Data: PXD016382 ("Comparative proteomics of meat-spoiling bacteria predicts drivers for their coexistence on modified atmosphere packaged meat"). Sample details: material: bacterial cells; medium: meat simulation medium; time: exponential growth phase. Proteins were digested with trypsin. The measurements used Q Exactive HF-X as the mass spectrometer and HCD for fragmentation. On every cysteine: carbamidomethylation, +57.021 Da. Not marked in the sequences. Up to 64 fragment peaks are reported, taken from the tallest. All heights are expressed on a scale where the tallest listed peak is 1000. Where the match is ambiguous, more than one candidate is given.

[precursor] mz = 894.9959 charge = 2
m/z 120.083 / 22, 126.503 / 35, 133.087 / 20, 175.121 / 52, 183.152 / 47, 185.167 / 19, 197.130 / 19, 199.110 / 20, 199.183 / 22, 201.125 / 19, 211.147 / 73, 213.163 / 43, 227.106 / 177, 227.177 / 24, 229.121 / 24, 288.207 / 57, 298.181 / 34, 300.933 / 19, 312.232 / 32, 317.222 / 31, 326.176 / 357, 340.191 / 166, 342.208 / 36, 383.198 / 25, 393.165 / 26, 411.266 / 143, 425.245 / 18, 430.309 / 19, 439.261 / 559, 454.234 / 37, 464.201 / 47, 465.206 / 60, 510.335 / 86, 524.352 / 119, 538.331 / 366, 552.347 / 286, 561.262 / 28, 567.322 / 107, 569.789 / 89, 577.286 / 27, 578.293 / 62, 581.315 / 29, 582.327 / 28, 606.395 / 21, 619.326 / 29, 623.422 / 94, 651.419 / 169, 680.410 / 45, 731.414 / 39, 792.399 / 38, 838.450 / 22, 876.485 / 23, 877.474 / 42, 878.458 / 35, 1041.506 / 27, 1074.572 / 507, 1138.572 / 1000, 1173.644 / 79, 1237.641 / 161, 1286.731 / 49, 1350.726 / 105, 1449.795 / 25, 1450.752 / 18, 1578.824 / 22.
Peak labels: y1 175.12; a2 183.15; int VL-CO 185.17; int VP 197.13; int PE-CO 199.11; int VT 201.13; b2 211.15; int VL 213.16; int PE 227.11; int EV 229.12; y2 288.21; int VLV 312.23; int PEV 326.18; b3 340.19; int EVL 342.21; a4 411.27; b4 439.26; a5 524.35; int PEVLV 538.33; b5 552.35; y10++ 569.79; y11++ 619.33; a6 623.42; b6 651.42; y7 731.41; y15++ 838.45; y8 878.46; y10-CH4SO 1074.57; y10 1138.57; y11-CH4SO 1173.64; y11 1237.64; y12-CH4SO 1286.73; y12 1350.73; y13 1449.80
Assignment: IPEVLVPYM[Oxidation]GGVTEIR
Reliability: 99%
Mods: oxidation on M9
Calculated monoisotopic mass: 1787.9492 Da
Error: +15.7 ppm
Intensity explained: 83%
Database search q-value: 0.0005
Source protein: Serine--tRNA ligase (serS, A0AAW8RA39)
Protein positions: 408-423
Measured neutral mass: 1787.977 Da
Residues the ladder does not order: P7-Y8, G10-E14